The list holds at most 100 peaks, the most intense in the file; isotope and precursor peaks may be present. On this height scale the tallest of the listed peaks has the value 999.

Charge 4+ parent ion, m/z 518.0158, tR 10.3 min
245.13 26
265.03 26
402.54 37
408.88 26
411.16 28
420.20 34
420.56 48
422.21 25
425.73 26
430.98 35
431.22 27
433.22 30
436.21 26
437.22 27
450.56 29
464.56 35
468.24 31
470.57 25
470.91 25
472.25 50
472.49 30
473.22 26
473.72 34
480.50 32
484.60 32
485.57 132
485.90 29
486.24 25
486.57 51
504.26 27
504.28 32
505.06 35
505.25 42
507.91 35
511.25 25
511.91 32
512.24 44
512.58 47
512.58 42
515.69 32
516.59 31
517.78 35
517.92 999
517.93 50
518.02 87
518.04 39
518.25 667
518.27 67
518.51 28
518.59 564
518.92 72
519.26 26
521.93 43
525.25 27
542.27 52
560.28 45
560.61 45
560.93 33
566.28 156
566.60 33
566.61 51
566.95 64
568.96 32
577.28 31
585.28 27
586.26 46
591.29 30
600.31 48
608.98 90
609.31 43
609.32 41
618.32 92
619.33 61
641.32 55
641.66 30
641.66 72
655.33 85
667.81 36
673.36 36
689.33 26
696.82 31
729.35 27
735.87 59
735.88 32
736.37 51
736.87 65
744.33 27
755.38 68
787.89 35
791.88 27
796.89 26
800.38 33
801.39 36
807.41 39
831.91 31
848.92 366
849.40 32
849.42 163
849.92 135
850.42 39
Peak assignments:
* 504.28 = y4
* 618.32 = y5
* 755.38 = y6
* 735.87 = y13++
* 800.38 = y14++
* 848.92 = y15++
* 566.28 = y15+++
* 608.98 = y16+++
* 641.32 = y17+++
* 245.13 = b2
* 436.21 = b8++
* 655.33 = b17+++
* 600.31 = y5-H2O
* 425.73 = y7-H2O++
* 791.88 = y14-NH3++
* 566.61 = y15+++ M+1
* 566.95 = y15+++ M+2
* 609.31 = y16+++ M+1
* 619.33 = y5 M+1
* 641.66 = y17+++ M+1
* 641.66 = y17+++ M+1
* 736.37 = y13++ M+1
* 736.87 = y13++ M+2
* 849.42 = y15++ M+1
* 849.92 = y15++ M+2
* 850.42 = y15++ M+3
Interpretation: FPKPEGSQDKSLHNRELS - 99%
PTMs: none
Monoisotopic mass: 2068.0338 Da
Mass error: +0.2 ppm
Intensity explained: 29%
Cleavages seen: 10 of 17
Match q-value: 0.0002
From protein: Secretogranin-3 (Scg3, P47867)
Residues: 23-40
Species: Mus musculus

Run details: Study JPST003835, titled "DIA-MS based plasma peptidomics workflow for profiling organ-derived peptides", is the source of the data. Taxon: Mus musculus. Experimental condition: material: cerebellum; extract: endogenous peptide extract. The peptides under study were measured in the absence of a protease digestion step. The instrument in this experiment was timsTOF HT.